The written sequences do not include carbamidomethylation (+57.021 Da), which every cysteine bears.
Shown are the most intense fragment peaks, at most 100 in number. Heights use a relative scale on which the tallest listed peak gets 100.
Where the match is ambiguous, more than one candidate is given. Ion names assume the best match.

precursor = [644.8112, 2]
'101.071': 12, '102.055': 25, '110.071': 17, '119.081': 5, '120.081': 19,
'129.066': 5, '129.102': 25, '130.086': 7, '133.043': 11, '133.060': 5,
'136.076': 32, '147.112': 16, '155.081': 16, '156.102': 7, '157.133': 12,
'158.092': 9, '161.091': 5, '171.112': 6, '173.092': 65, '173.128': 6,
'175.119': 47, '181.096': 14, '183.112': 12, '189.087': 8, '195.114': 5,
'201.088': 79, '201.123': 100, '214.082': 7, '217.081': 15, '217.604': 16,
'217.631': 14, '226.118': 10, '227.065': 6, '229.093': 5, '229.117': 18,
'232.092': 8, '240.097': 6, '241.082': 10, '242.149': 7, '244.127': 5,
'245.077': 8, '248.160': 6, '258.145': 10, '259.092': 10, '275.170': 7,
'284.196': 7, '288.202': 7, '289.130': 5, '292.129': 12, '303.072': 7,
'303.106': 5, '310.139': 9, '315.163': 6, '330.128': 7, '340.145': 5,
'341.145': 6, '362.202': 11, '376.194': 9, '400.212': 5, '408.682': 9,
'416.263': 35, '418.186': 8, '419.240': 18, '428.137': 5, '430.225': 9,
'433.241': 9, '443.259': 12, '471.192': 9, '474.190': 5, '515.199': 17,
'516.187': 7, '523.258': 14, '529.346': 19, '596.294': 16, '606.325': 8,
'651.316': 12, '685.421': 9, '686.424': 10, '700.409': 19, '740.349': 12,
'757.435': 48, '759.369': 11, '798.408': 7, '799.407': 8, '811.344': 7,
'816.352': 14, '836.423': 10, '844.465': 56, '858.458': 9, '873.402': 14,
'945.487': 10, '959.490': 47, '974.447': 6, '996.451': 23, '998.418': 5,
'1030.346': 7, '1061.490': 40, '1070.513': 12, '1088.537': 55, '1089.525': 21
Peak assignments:
102.055: imm. E
158.092: y(1)-NH3
173.092: a(2)
175.119: y(1)
201.088: b(2)
229.093: internal GGN
242.149: internal LGA
288.202: y(2)
330.128: b(3)
416.263: y(4)
529.346: y(5)
700.409: y(7)
757.435: y(8)
844.465: y(9)
959.490: y(10)
1070.513: y(11)-H2O
1088.537: y(11)
Sequence: AEEDSGGNLGALR (0.99)
Molecular formula: C51H85N17O22; Precursor mass error: +1.8 ppm; Intensity explained: 36%; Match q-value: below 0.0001; Source protein: RasGAP-activating-like protein 1 (RASAL1, O95294); Location: 239-251; Protein's organism: Homo sapiens; Observed mass: 1287.608 Da; Residues the ladder does not order: A1-E2, G7-N8, G10-A11
Probably co-isolated: DISTNYYASQK (2+, m/z 645.31): y(1) 147.112, b(2) 229.117, y(2) 275.170, y(3) 362.202, y(4) 433.241, y(6) 759.369, y(9) 1061.490

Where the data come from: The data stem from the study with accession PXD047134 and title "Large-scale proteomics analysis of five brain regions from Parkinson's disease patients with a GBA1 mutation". The material is from Homo sapiens. The enzyme used for digestion was trypsin. Acquisition: HCD on Q Exactive HF.